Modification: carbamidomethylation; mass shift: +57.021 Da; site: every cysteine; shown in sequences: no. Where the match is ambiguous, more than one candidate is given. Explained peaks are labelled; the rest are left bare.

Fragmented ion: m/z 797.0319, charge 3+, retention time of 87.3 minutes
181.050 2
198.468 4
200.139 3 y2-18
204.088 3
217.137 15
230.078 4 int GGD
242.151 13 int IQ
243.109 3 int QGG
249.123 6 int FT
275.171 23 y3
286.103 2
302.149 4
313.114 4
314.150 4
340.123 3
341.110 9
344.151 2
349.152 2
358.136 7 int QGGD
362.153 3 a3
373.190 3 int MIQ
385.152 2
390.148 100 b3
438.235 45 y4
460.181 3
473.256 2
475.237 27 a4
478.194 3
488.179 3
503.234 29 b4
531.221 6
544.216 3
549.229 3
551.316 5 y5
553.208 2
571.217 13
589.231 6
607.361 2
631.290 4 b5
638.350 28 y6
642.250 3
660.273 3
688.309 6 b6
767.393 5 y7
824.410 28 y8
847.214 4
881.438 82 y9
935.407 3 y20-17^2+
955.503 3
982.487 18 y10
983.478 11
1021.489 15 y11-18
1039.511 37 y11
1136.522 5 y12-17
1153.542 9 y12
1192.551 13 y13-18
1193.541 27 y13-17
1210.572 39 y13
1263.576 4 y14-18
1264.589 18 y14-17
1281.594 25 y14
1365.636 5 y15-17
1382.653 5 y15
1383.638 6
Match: [-17.0265]-QFMIQGGDFTAGNGTGGESIYGAK
Est. probability: 0.99
Next best: -
Formula: C104H153N27O36S
Theoretical neutral mass: 2388.0692 Da
Backbone bonds with an ion: 17 of 23
Source protein: peptidylprolyl isomerase (SMACR_06278, A0A8S9A301)
Residues: 74-97
Precursor neutral mass: 2388.074 Da
Stretches of unproven order: Q1-M3, G7-F9, G22-K24

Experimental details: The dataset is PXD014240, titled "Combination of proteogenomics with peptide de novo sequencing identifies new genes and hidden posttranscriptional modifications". The sample was obtained from Sordaria macrospora. Enzymatic digestion was performed using trypsin.